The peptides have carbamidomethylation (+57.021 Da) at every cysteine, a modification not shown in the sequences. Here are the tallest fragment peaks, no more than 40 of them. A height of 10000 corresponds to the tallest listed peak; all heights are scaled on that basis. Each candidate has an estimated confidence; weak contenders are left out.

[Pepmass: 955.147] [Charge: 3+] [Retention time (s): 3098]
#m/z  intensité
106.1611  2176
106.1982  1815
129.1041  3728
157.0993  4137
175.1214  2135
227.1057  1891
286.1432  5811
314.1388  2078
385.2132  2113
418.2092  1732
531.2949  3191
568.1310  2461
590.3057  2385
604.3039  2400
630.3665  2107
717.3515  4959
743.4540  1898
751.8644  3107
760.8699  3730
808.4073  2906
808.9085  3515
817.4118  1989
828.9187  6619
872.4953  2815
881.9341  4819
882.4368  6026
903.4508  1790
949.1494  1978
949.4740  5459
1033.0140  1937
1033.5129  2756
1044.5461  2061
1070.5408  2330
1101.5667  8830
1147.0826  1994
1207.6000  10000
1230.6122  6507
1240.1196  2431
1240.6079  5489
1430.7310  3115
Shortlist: {"GVEVWLDRDHPESIEGGDELVLNER": 0.99}
Share of listed intensity explained: 87%
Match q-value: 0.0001
Taxon: Carnobacterium maltaromaticum
Measured neutral mass: 2862.419 Da
Explained peaks:
- 129.10: a2
- 157.10: b2
- 175.12: y1
- 227.11: int. PE
- 286.14: b3
- 314.14: int. PES
- 385.21: b4
- 418.21: y3
- 531.29: y4
- 604.30: b10++
- 630.37: y5
- 717.35: b12++
- 743.45: y6
- 751.86: b13-H2O++
- 760.87: b13++
- 808.41: b14-H2O++
- 808.91: b14-H2O++ isotope
- 817.41: b14++
- 828.92: y15++
- 872.50: y7
- 881.93: b15++
- 882.44: b15++ isotope
- 949.15: p-H2O+++
- 949.47: p-NH3+++
- 1033.01: y18++
- 1033.51: y18++ isotope
- 1044.55: y9
- 1070.54: b9
- 1101.57: y10
- 1207.60: b10
- 1230.61: y11
- 1240.12: y21++
- 1430.73: y13

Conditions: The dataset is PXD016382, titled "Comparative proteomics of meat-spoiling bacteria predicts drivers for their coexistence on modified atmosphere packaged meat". Sample details: material: bacterial cells; medium: meat simulation medium; time: exponential growth phase. Proteins were subjected to digestion with trypsin. The spectra come from Q Exactive HF-X, and fragmentation was by HCD.